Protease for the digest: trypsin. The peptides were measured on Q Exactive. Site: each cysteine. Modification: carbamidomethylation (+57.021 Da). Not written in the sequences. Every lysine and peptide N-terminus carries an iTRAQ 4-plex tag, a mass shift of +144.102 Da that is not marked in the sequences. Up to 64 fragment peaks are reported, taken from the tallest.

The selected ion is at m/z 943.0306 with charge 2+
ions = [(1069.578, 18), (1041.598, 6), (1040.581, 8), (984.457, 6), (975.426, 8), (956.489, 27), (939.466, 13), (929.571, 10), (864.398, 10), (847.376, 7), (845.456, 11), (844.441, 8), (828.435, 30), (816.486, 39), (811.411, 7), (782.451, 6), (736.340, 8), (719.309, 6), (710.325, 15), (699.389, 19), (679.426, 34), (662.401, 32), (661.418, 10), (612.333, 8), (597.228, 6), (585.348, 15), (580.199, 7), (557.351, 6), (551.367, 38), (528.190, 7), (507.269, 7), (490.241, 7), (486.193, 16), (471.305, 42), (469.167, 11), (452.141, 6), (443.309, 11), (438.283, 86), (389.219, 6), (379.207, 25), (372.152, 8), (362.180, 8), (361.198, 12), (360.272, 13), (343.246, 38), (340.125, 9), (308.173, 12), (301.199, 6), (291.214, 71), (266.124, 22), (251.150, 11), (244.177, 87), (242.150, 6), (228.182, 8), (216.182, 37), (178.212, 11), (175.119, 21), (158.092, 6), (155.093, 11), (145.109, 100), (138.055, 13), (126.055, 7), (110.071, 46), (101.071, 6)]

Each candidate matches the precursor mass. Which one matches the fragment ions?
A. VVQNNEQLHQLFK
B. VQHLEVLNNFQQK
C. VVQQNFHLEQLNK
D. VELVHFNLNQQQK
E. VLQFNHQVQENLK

Answer: A

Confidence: firm, 99%
Ions assigned:
imm(Q): 101.071
imm(H): 110.071
cleaved tag: 145.109
a_1: 216.182
int(QL): 242.150
b_1: 244.177
int(LH): 251.150
int(HQ): 266.124
y_1: 291.214
b_2: 343.246
int(NEQ): 372.152
int(QLH): 379.207
int(QLF): 389.219
y_2: 438.283
a_3: 443.309
b_3: 471.305
int(QNNE): 486.193
int(QLHQ): 507.269
y_3: 551.367
a_4: 557.351
b_4: 585.348
y_4-H2O: 661.418
y_4-NH3: 662.401
y_4: 679.426
b_5: 699.389
b_6-NH3: 811.411
y_5: 816.486
b_6: 828.435
y_6: 929.571
b_7-NH3: 939.466
b_7: 956.489
b_8: 1069.578